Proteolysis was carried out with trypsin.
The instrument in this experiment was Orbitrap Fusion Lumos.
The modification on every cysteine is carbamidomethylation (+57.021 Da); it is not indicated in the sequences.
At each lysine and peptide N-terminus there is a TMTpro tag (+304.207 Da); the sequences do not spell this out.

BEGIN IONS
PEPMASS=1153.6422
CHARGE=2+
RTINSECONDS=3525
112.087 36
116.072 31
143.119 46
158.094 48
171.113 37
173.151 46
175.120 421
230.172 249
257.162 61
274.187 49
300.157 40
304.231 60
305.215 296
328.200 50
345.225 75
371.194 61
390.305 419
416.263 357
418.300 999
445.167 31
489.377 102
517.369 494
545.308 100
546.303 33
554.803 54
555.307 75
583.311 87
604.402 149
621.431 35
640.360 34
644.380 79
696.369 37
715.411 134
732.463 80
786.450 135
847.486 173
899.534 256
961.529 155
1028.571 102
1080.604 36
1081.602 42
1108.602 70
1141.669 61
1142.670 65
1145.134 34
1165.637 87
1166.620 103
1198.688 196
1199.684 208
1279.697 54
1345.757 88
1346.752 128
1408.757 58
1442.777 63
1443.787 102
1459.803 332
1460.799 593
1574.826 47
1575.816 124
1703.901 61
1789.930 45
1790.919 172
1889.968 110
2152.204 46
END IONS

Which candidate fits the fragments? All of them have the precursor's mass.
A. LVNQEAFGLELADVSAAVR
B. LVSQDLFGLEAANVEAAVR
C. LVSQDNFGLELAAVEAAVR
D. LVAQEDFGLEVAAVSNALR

C. Totals of matched b and y ions: 7 for A, 14 for B, 24 for C and 7 for D.

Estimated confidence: 99%
Explained peaks: Imm-R-NH3 (112.087), internal GL-CO (143.119), y1-NH3 (158.094), internal GL (171.113), y1 (175.120), y2-NH3 (257.162), y2 (274.187), internal GLE (300.157), intact tag (305.215), y3-NH3 (328.200), y3 (345.225), internal AAVE (371.194), a1 (390.305), y4 (416.263), b1 (418.300), internal SQDN (445.167), a2 (489.377), b2 (517.369), y5 (545.308), b3 (604.402), y6 (644.380), y7 (715.411), b4 (732.463), y8 (786.450), b5 (847.486), y9 (899.534), b6 (961.529), y10 (1028.571), a7 (1080.604), a7 M+1 (1081.602), b7 (1108.602), y11 (1141.669), y11 M+1 (1142.670), parent-NH3²⁺ (1145.134), b8 (1165.637), y12 (1198.688), y12 M+1 (1199.684), y13 (1345.757), y13 M+1 (1346.752), y14-NH3 (1442.777), y14-NH3 M+1 (1443.787), y14 (1459.803), y15 (1574.826), y17 (1789.930)